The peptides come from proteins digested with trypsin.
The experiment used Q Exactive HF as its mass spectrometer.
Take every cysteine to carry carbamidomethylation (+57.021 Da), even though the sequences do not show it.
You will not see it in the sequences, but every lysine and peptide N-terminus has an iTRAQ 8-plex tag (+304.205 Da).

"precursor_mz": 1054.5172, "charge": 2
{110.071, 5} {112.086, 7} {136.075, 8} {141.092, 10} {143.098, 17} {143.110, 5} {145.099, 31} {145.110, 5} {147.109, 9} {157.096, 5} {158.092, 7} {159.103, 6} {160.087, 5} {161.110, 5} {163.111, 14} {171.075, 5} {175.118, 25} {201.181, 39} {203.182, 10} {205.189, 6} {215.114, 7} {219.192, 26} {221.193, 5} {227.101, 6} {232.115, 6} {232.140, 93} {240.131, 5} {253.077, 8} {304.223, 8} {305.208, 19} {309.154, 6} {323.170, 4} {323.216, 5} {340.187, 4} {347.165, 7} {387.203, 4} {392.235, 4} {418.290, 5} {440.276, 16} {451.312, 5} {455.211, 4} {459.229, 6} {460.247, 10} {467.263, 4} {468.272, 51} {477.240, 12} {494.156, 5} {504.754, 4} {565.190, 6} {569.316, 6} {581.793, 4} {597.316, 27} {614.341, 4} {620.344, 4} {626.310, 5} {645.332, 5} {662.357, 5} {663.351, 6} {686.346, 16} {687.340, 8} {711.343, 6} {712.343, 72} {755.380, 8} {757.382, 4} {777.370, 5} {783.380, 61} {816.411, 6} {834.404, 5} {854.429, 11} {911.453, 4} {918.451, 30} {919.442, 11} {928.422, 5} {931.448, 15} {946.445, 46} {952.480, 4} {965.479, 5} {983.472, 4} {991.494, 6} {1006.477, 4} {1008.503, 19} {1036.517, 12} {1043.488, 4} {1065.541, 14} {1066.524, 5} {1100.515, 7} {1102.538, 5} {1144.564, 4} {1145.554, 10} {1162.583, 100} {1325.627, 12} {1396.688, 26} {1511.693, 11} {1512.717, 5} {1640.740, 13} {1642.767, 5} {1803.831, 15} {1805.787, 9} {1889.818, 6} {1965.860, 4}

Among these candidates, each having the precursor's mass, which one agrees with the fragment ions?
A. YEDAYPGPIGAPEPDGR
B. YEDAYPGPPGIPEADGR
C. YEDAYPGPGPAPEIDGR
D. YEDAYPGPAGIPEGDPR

Candidate C: YEDAYPGPGPAPEIDGR. In terms of matched b and y ions, the counts are 20 for A, 21 for B, 24 for C and 19 for D.

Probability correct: 0.99
Assigned peaks:
  1162.583 y12
  232.140 y2
  712.343 b3
  783.380 b4
  468.272 b1
  946.445 b5
  918.451 a5
  597.316 b2
  1396.688 y14
  175.118 y1
  1008.503 y10
  440.276 a1
  686.346 y6
  1065.541 y11
  1640.740 y16
  1325.627 y13
  477.240 int(PGPGPA)
  854.429 y8
  1511.693 y15
  1145.554 y12-NH3
  460.247 y4
  755.380 a4
  136.075 Imm-Y
  112.086 Imm-R-NH3
  158.092 y1-NH3
  347.165 y3
  1100.515 b7
  215.114 y2-NH3
  309.154 int(PGPG)
  569.316 a2
  227.101 int(PE)
  991.494 y10-NH3
  928.422 b5-H2O
  911.453 y9
  1144.564 y12-H2O
  504.754 y10^2
  581.793 y12^2
  340.187 int(PEI)
  455.211 int(PEID)
  757.382 y7
  323.170 int(PGPA)
  1043.488 b6